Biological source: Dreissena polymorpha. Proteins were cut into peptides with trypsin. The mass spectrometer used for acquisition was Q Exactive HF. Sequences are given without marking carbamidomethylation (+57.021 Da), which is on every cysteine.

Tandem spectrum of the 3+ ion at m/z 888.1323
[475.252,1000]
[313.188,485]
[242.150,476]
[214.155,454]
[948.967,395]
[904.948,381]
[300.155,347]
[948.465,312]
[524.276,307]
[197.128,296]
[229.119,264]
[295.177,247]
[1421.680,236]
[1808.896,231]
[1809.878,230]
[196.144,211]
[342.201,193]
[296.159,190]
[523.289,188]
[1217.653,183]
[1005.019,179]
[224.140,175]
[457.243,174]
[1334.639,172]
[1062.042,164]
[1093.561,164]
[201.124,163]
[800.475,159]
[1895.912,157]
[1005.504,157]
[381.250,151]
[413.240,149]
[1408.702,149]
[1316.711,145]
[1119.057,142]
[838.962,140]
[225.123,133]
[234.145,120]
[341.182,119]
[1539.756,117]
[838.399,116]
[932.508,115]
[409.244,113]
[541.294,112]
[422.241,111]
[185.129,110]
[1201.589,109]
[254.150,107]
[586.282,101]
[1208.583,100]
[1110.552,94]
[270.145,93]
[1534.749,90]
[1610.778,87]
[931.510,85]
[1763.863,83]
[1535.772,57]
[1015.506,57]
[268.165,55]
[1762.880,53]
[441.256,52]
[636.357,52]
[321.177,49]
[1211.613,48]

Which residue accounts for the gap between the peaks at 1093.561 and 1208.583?
Between the peaks lies a gap of 115.022, matching aspartate (D), for which the residue mass is 115.027.

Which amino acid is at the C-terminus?
Residue: lysine (K).

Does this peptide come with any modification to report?
No, there is none to report.

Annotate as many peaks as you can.
234.145	y2 +SK
321.177	y3 +S
475.252	y5 +PG
838.399	y8 +SFE
1093.561	y10 +RV
1208.583	y11 +D
1408.702	y13 +TV
1539.756	y14 +M
1610.778	y15 +A
1808.896	y17 +PT
904.948	y17²⁺
1895.912	y18 +S
948.465	y18²⁺
1005.019	y19²⁺ +I
1119.057	y21²⁺ +DL
242.150	b2 +QL
313.188	b3 +A
541.294	b5 +ID
457.243	y5-H2O
586.282	y6-H2O
1110.552	y21-NH3²⁺
224.140	b2-H2O
225.123	b2-NH3
295.177	b3-H2O
296.159	b3-NH3
409.244	b4-NH3
523.289	b5-H2O
524.276	b5-NH3
214.155	a2
185.129	int. LA
201.124	int. IS
229.119	int. ID
270.145	int. PTA
300.155	int. AID
342.201	int. IDL
413.240	int. LAID
948.967	y18²⁺ iso1

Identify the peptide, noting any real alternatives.
QLAIDLISPTAMTVDRVSFEPGSSK
Probability: 99%
Runners-up: nothing close

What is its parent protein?
Macroglobulin domain-containing protein (DPMN_128610, A0A9D4JVX0), residues 12 to 36.

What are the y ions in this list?
y2, y3, y5, y8, y10, y11, y13, y14, y15, y17, y18, y19 and y21.

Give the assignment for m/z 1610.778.
m/z 1610.778 = y15; the last 15 residues (AMTVDRVSFEPGSSK), charge 1+.